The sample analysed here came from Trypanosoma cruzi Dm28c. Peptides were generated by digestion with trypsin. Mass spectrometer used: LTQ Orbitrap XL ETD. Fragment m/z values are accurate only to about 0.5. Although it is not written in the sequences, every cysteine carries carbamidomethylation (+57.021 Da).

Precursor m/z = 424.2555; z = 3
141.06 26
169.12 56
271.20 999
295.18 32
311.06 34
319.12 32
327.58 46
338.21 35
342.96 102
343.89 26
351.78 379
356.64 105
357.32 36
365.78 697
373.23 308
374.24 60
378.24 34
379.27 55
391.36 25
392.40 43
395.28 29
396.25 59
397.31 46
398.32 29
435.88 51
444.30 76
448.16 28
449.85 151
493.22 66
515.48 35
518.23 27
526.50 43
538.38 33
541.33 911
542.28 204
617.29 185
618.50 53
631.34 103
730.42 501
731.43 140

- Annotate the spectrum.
  y3 373.23
y4 444.30
y5 541.33
y5++ 271.20
y9++ 515.48
b4 518.23
b5 617.29
b6 730.42
b6++ 365.78
b8++ 449.85
b6-H2O++ 356.64
y3 iso1 374.24
y5 iso1 542.28
b6 iso1 731.43

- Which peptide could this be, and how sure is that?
  IKFEVLPAPTR
ID confidence: confident, 99%
Competing matches: n/a

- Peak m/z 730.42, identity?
  Assignment for m/z 730.42: b6, i.e. the first 6 residues (IKFEVL), charge 1+.

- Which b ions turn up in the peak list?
  b4, b5, b6 and b8.